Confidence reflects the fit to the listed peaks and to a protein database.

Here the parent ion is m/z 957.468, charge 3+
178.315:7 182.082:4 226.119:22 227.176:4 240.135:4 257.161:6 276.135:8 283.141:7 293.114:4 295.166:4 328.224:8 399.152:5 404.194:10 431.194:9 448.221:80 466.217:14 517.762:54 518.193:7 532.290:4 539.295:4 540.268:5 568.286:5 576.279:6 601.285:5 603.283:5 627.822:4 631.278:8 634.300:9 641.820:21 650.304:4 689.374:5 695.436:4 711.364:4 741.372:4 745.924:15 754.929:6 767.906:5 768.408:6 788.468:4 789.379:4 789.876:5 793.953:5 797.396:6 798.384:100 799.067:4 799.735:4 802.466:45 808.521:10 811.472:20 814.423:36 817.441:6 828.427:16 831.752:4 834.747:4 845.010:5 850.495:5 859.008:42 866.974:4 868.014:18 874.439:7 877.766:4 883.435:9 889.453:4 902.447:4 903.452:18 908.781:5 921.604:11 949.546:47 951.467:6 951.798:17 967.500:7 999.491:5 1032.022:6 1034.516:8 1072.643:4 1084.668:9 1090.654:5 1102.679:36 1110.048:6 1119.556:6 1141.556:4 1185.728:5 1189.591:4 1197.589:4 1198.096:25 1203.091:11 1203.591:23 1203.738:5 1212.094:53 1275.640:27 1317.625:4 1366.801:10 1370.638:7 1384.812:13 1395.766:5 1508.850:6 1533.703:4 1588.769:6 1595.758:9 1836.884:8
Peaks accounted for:
y4	448.221
y5	634.300
y11	1275.640
y14	1588.769
y16	1836.884
y21^2+	1203.091
b4	466.217
b9	1034.516
b9^2+	517.762
b10^2+	568.286
b11^2+	641.820
b14	1595.758
b14^2+	798.384
b16^2+	903.452
b17^2+	967.500
b18^2+	1032.022
b21^2+	1212.094
y4-NH3	431.194
b7-NH3	789.379
b14-NH3^2+	789.876
b20-H2O^2+	1110.048
b21-NH3^2+	1203.591
parent-H2O^3+	951.467
parent-NH3^3+	951.798
internal-PQ	226.119
internal-PQG	283.141
Proposed peptides:
1. RHGDRSPIDTFPTDPIKESSWPQGF, 0.90
Mods: none
Theoretical neutral mass: 2869.3784 Da
Cleavages seen: 10 of 24

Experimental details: Sampled organism(s): Homo sapiens. Sample conditions: method: Orbitrap Fusion Lumos, chymotrypsin digest, EThcD. Proteins were subjected to digestion with chymotrypsin. Peptide fragmentation: HCD.